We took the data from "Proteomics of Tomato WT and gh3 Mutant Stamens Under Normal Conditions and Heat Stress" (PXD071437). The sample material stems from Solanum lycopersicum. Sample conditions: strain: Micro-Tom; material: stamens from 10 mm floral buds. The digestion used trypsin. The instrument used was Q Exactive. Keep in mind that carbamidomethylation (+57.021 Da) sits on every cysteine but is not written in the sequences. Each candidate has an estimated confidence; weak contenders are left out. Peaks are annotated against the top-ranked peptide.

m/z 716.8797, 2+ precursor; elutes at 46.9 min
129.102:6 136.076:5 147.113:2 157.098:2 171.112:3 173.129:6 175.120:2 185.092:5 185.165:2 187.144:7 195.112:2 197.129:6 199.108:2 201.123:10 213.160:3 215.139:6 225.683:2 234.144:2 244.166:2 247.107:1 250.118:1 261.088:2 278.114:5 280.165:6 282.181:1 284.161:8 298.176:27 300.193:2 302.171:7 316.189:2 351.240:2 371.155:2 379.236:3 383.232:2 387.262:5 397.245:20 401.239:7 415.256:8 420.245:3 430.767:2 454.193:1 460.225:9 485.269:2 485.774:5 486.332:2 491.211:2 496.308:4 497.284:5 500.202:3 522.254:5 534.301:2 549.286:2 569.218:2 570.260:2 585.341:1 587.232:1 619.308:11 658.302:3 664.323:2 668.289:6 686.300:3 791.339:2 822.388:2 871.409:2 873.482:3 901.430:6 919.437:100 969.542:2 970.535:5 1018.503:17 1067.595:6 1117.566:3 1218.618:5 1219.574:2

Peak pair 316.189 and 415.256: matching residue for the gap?
Gap 99.067: valine (V), residue mass 99.068.

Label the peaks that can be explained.
147.113 y1 +K; 234.144 y2 +S; 420.245 y4 +SV; 549.286 y5 +E; 664.323 y6 +D; 822.388 y8 +GT; 919.437 y9 +P; 460.225 y9^2; 1018.503 y10 +V; 1117.566 y11 +V; 1218.618 y12 +T; 215.139 b2 +IT; 316.189 b3 +T; 415.256 b4 +V; 129.102 y1-H2O; 901.430 y9-H2O; 197.129 b2-H2O; 298.176 b3-H2O; 397.245 b4-H2O; 496.308 b5-H2O; 187.144 a2; 387.262 a4; 173.129 internal TV-CO; 201.123 internal TV; 282.181 internal TVV-H2O; 284.161 internal TTV-H2O; 300.193 internal TVV; 302.171 internal TTV; 371.155 internal PGTD; 401.239 internal TTVV; 500.202 internal PGTDE; 587.232 internal PGTDES

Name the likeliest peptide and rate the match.
ITTVVPGTDESVSK (confidence 99%)

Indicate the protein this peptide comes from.
ACT domain-containing protein (LOC101265999, A0A3Q7J6Z4), residues 355 to 368.